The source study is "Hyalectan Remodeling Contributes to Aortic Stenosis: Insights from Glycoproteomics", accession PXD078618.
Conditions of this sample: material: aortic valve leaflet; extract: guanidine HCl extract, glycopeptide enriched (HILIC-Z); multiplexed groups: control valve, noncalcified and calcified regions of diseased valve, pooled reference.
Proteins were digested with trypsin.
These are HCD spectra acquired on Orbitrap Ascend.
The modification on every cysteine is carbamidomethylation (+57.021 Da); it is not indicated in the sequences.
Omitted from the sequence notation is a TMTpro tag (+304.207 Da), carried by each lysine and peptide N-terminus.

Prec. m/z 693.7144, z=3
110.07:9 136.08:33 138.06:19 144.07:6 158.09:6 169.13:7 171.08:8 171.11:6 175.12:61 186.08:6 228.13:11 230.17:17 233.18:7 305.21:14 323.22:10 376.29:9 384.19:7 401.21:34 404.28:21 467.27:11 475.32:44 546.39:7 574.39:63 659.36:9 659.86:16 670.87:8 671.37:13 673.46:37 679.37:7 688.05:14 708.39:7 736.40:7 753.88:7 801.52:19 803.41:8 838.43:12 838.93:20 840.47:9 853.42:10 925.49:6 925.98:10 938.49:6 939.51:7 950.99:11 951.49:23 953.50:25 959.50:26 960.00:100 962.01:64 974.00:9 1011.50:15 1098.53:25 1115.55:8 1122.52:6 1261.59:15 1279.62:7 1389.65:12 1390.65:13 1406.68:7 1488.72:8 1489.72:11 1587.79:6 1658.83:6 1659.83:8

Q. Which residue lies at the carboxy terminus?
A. It is arginine (R).

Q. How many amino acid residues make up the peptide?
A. 16 residues.

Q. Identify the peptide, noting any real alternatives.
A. VAVVQYSGTGQQRPER
Match confidence: almost certain

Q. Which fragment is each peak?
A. [(136.08, "Imm-Y"), (158.09, "y1-NH3"), (171.11, "internal AV"), (175.12, "y1"), (228.13, "internal VQ"), (305.21, "whole tag"), (376.29, "a1"), (384.19, "y3-NH3"), (401.21, "y3"), (404.28, "b1"), (475.32, "b2"), (546.39, "a3"), (574.39, "b3"), (673.46, "b4"), (688.05, "parent-NH3 3+"), (801.52, "b5"), (838.43, "y15 2+"), (838.93, "y15 2+ iso1"), (853.42, "y7-NH3"), (1011.50, "y9-NH3"), (1098.53, "y10-NH3"), (1115.55, "y10"), (1261.59, "y11-NH3"), (1389.65, "y12-NH3"), (1390.65, "y12-NH3 iso1"), (1406.68, "y12"), (1488.72, "y13-NH3"), (1489.72, "y13-NH3 iso1"), (1587.79, "y14-NH3"), (1658.83, "y15-NH3"), (1659.83, "y15-NH3 iso1")]

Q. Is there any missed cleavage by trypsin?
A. No site was missed.

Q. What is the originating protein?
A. Collagen alpha-1(VI) chain (COL6A1, P12109), residues 873 to 888.

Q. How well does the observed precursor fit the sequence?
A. Taking 693.7137 as the calculated m/z, the error equals +1.0 ppm.